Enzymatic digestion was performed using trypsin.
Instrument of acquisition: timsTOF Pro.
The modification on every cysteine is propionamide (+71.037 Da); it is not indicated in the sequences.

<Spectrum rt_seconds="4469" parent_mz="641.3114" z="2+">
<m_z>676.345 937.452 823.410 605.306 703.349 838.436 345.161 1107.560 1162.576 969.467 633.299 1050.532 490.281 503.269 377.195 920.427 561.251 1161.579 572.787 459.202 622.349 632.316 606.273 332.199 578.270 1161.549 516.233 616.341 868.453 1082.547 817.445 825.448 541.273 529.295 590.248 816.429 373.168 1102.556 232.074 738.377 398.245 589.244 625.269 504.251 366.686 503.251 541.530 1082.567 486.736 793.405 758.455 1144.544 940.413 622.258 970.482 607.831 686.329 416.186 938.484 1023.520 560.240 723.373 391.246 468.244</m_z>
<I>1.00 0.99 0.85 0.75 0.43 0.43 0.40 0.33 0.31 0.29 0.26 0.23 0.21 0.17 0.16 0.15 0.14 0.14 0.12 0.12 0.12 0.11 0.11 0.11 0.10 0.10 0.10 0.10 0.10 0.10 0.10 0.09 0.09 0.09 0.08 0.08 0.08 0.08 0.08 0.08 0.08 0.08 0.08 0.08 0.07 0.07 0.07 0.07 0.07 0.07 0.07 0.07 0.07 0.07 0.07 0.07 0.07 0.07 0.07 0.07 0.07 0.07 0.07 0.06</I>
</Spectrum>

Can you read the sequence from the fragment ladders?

The precursor has m/z 641.3114 and charge 2+, which gives a neutral mass of 1280.608 Da.

y ladder from the C-terminus, baseline water + proton = 19.018:
y? 377.195: +358.177 = an open gap
y? 490.281: +113.086 = L/I
y? 605.306: +115.025 = D
y? 676.345: +71.039 = A
y? 823.410: +147.065 = F
y? 937.452: +114.042 = N
y? 1050.532: +113.080 = L/I
y? 1107.560: +57.028 = G
Intact peptide (MH+) less the final y ion: 174.06 = C(+71.04)

b ladder as read from the N-terminus, with a proton (1.007) as the base:
b2 232.074: +231.067 = a mass that would fit C(+71.04) + G
b3 345.161: +113.087 = L/I
b4 459.202: +114.041 = N
b5 606.273: +147.071 = F

Combined: CGLNFADL<358.177>. These steps give only the mass of each gap. Leu and Ile weigh the same, so both are written L.

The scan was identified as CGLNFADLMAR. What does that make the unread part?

358.177: MAR, 358.179 by calculation
Calculated mass 1280.601 Da; observed 1280.608 Da.

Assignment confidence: 99%
Fragment ions:
* 676.35 = y6
* 937.45 = y8
* 823.41 = y7
* 605.31 = y5
* 345.16 = b3
* 1107.56 = y10
* 1050.53 = y9
* 490.28 = y4
* 377.20 = y3
* 920.43 = y8-NH3
* 459.20 = b4
* 606.27 = b5
* 578.27 = a5
* 232.07 = b2
* 589.24 = b5-NH3